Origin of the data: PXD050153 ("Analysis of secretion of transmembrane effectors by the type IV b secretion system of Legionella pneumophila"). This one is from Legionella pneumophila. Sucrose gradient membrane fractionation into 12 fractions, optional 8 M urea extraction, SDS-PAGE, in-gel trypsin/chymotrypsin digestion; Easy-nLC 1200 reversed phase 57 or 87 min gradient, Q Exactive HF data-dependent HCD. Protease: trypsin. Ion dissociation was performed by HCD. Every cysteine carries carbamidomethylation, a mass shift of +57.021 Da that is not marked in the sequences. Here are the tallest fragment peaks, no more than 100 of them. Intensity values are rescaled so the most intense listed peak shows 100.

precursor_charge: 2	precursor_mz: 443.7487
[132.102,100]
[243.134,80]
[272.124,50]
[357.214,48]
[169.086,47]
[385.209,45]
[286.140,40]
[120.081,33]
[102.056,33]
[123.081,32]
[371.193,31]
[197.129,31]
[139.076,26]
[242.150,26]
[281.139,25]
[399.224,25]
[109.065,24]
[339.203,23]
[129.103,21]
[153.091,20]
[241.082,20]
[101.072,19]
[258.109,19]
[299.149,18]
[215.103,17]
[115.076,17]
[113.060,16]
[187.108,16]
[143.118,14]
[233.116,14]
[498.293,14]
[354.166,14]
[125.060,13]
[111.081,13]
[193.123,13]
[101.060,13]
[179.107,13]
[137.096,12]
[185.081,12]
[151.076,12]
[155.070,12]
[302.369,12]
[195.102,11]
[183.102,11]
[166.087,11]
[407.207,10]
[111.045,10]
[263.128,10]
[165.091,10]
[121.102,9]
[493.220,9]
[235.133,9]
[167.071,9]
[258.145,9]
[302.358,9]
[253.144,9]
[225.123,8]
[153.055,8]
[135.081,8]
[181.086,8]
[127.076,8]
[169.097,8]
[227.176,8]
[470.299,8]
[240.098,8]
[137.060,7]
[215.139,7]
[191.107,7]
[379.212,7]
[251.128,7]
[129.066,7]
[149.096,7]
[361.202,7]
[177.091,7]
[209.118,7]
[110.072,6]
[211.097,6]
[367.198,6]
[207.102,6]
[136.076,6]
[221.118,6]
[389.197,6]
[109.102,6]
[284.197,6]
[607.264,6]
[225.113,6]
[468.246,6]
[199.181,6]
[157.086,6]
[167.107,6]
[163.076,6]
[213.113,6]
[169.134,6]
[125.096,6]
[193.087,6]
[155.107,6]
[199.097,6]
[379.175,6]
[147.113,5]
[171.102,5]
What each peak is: imm(Q) = 101.072 | imm(E) = 102.056 | y1 = 132.102 | a2 = 187.108 | b2 = 215.103 | y2-H2O = 243.134 | b3 = 272.124 | int(GII) = 284.197 | int(DGI) = 286.140 | a4 = 357.214 | b4-H2O = 367.198 | y3-H2O = 371.193 | b4 = 385.209 | int(DGII) = 399.224 | a5 = 470.299 | b5 = 498.293
Proposed peptide: VDGIIQEL (45%) / VDGILQEL (45%)
The sequence fits with Ile and with Leu.
Neutral mass: 885.483 Da